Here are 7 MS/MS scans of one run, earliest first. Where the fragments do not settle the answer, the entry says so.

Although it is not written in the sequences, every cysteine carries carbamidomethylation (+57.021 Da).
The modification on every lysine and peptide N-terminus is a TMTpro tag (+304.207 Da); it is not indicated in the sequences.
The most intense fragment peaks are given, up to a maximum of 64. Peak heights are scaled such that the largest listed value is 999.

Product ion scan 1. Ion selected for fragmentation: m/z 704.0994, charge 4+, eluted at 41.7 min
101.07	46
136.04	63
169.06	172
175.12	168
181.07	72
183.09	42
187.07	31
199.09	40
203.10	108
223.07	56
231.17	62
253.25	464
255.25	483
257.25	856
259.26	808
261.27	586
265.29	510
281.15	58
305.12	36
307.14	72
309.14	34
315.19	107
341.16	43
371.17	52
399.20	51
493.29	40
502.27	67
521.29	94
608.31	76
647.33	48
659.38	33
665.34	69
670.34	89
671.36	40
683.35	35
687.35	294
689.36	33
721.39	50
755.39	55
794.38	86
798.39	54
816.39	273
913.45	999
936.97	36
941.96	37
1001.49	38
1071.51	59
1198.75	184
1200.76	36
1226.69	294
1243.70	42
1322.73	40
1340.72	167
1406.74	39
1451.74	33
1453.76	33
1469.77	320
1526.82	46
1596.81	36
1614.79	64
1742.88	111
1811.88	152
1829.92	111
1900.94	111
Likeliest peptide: SESGEKNEGSESAPEGQAQQR [0.99]
Formula: C101[13C]14H187N31[15N]4O46
Mass error: -1.3 ppm
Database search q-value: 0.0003
Protein's organism: Cricetulus griseus
Identified fragments: {"101.07": "imm(Q)", "175.12": "y1", "187.07": "int. GE", "493.29": "a2", "502.27": "y4", "521.29": "b2", "608.31": "b3", "647.33": "b4-H2O", "665.34": "b4", "687.35": "y6", "755.39": "b9-NH3++", "794.38": "b5", "798.39": "y7-H2O", "816.39": "y7", "913.45": "y8", "941.96": "b13-H2O++", "1001.49": "y16-H2O++", "1071.51": "y10", "1226.69": "b6", "1322.73": "b7-H2O", "1340.72": "b7", "1451.74": "b8-H2O", "1469.77": "b8", "1526.82": "b9", "1596.81": "b10-NH3", "1742.88": "b11", "1811.88": "b12-H2O", "1829.92": "b12", "1900.94": "b13"}

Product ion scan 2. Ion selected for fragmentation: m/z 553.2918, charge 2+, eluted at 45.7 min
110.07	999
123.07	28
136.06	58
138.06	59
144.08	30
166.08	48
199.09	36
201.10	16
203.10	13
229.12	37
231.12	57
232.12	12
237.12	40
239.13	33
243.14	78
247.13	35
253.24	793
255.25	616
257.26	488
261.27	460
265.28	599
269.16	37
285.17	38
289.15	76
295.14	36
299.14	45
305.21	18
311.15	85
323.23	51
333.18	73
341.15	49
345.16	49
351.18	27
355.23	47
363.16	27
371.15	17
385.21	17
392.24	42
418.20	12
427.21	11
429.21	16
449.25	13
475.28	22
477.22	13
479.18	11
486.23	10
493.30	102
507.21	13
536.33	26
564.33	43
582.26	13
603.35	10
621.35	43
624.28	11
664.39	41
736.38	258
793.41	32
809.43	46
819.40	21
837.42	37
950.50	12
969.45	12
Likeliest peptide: STAGDTHL [0.75]; anything else [0.25]
Identified fragments: {"110.07": "imm(H)", "269.16": "y2", "305.21": "cleaved tag", "392.24": "b1", "475.28": "b2-H2O", "493.30": "b2", "536.33": "a3", "564.33": "b3", "603.35": "b4-H2O", "621.35": "b4", "736.38": "b5", "809.43": "a6", "837.42": "b6"}

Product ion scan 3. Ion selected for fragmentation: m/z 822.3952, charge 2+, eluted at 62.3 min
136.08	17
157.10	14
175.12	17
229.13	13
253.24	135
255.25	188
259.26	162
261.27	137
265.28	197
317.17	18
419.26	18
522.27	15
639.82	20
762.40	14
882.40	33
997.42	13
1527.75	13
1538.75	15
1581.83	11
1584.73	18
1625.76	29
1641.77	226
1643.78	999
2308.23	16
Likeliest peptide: NIDDGTSDRPYS [0.90]
Formula: C62[13C]7H107N17[15N]2O27
Mass error: -0.1 ppm
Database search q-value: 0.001
Identified fragments: {"136.08": "imm(Y)", "419.26": "b1", "522.27": "y4", "639.82": "b9++", "762.40": "b4", "882.40": "y8", "997.42": "y9", "1538.75": "b11", "1643.78": "p"}

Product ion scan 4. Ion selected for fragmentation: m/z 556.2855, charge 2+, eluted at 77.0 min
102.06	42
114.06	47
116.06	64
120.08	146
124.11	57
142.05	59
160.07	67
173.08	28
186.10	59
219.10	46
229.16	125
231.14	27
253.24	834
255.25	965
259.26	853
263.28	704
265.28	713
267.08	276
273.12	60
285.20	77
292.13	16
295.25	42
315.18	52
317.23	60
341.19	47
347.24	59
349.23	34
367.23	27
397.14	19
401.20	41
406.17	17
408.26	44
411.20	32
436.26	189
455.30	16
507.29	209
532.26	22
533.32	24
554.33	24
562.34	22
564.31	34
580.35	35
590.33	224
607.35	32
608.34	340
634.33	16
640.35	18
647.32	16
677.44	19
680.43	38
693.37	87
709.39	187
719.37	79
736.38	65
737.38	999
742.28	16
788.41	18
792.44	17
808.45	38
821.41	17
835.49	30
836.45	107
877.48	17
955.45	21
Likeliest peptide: MATEVAAD [0.95]
Formula: C40[13C]7H79N9[15N]2O17S
Mass error: +1.2 ppm
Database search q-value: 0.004
Identified fragments: {"401.20": "int. ATEV", "408.26": "a1", "436.26": "b1", "507.29": "b2", "580.35": "a3", "590.33": "b3-H2O", "608.34": "b3", "709.39": "a4", "719.37": "b4-H2O", "737.38": "b4", "808.45": "a5", "836.45": "b5"}

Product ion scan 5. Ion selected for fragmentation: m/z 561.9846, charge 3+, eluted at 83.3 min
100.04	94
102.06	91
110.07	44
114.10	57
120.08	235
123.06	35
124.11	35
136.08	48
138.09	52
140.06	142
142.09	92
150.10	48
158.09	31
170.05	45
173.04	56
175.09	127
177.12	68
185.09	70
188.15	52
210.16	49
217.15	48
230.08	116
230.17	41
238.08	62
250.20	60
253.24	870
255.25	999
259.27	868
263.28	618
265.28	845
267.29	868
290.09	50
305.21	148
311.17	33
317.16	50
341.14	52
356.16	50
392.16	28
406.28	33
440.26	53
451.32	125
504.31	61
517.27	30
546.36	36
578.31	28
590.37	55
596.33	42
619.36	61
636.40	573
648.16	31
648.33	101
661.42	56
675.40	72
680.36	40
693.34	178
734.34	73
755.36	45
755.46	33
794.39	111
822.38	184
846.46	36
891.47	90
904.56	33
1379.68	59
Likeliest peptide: GESDELIGQK [0.60]; anything else [0.40]
Identified fragments: {"102.06": "imm(E)", "305.21": "cleaved tag", "451.32": "y1", "578.31": "b3", "636.40": "y3", "693.34": "b4", "794.39": "a5", "822.38": "b5"}

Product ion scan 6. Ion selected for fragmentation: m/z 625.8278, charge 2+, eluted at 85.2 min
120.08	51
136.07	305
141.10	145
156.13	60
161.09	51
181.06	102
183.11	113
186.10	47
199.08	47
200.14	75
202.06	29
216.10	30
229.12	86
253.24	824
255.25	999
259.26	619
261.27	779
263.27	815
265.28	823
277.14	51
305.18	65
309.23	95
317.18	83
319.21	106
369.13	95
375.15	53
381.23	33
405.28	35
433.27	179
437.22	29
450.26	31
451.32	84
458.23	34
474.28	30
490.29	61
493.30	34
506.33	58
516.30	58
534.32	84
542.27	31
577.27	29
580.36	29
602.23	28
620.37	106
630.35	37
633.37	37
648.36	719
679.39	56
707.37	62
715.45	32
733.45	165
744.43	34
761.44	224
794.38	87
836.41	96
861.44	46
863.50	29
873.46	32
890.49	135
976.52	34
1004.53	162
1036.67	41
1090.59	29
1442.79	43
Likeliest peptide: QTNLENLD [0.99]
Formula: C46[13C]7H88N12[15N]2O20
Mass error: -5.1 ppm
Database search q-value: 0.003
Identified fragments: {"405.28": "a1", "433.27": "b1", "506.33": "a2", "516.30": "b2-H2O", "534.32": "b2", "620.37": "a3", "630.35": "b3-H2O", "648.36": "b3", "733.45": "a4", "744.43": "b4-NH3", "761.44": "b4", "873.46": "b5-NH3", "890.49": "b5", "1004.53": "b6"}

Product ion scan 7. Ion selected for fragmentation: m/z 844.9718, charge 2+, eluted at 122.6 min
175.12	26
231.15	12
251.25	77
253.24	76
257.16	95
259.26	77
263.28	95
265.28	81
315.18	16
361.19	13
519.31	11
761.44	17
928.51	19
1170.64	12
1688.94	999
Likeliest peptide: VDLEPTVIDEVR [0.90]
Formula: C68[13C]7H126N16[15N]2O25
Mass error: -1.6 ppm
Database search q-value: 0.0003
Identified fragments: {"175.12": "y1", "257.16": "y2-NH3", "519.31": "b2", "761.44": "b4", "928.51": "y8", "1170.64": "y10", "1688.94": "p"}

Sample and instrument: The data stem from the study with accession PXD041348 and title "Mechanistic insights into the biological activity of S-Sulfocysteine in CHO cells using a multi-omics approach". In terms of species, the sample is from Cricetulus griseus. Experimental condition: run type: fraction series; strain: CHO-K1 GS; material: cells; extract: tryptic peptides, high pH reversed-phase fraction; fraction: fraction 1. For digestion, trypsin was used. The data come from timsTOF Pro.